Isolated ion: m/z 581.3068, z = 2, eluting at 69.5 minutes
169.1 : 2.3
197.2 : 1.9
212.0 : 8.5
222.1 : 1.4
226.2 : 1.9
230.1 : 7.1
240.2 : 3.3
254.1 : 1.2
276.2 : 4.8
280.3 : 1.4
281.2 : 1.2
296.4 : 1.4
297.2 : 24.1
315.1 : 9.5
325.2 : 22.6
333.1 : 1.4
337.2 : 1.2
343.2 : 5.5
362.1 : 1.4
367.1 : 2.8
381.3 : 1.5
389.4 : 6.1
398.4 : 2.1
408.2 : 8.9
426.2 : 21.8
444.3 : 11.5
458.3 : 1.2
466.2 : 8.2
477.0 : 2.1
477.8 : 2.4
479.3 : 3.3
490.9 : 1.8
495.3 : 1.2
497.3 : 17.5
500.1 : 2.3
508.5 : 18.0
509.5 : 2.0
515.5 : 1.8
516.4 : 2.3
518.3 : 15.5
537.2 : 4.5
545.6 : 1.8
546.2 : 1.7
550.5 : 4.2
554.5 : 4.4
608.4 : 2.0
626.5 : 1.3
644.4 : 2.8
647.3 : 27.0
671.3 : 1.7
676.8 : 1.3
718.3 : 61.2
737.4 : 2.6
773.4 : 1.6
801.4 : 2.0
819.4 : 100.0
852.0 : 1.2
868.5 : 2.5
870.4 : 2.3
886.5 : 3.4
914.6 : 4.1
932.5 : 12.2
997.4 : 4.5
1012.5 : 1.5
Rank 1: AGTLTAEELEK - 0.99
Theoretical neutral mass: 1160.5925 Da; Precursor mass error: +5.6 ppm; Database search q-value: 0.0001; Observed mass: 1160.599 Da; Order not fixed by the main ion series: A1-T3, E10-K11
Fragment matches: 212.0 b3-H2O, 230.1 b3, 276.2 y2, 315.1 a4 or y5-H2O++, 325.2 b4-H2O, 343.2 b4, 389.4 y3, 426.2 b5-H2O, 444.3 b5, 497.3 b6-H2O, 508.5 y9-H2O++, 518.3 y4, 644.4 b7, 647.3 y5, 718.3 y6, 773.4 b8, 819.4 y7, 868.5 b9-H2O, 886.5 b9, 914.6 y8-H2O, 932.5 y8, 997.4 b10-H2O

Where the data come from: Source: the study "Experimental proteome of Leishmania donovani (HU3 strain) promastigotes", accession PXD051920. Species sampled: Leishmania donovani. Sample conditions: strain: HU3; material: promastigote cells; time: mid-logarithmic growth phase; medium: RPMI with 10% fetal bovine serum and hemin. Protease used: trypsin. The peptides were measured on LTQ Orbitrap Velos. Fragments were measured at unit resolution, so match them within 0.5 m/z.